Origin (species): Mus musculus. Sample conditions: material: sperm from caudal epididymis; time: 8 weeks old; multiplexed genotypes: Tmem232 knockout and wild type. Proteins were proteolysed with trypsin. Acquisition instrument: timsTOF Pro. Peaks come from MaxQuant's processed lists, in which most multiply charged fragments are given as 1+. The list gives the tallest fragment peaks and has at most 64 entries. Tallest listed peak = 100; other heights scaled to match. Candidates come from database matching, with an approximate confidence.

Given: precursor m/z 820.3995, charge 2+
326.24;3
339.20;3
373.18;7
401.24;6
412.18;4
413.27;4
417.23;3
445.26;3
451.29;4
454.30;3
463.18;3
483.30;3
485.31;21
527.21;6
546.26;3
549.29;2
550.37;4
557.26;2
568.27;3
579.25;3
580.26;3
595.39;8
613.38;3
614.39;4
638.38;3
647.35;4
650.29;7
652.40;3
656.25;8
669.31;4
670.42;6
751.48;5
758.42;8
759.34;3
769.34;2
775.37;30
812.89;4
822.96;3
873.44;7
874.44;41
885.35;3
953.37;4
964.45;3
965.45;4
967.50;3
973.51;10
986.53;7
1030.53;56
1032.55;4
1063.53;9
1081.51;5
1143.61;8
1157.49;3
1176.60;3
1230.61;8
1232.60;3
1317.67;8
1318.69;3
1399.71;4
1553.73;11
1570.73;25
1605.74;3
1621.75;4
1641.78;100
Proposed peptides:
* GFVC[Carbamidomethyl]IVTNVASQC[Carbamidomethyl]GK: 90%
Modified residues: carbamidomethylation on C4 and carbamidomethylation on C13
Formula: C69H114N20O22S2
Share of listed intensity explained: 7%
Bond coverage: 5 of 14
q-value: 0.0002
Protein match: Glutathione peroxidase (Gpx4, S4R1E5)
Precursor neutral mass: 1638.784 Da
Stretches of unproven order: G1-C4, T7-V9, S11-K15
Marked peaks: 579.25 y5, 650.29 y6, 964.45 y9, 1063.53 y10, 1176.60 y11, 873.44 b8-H2O, 965.45 y9 13C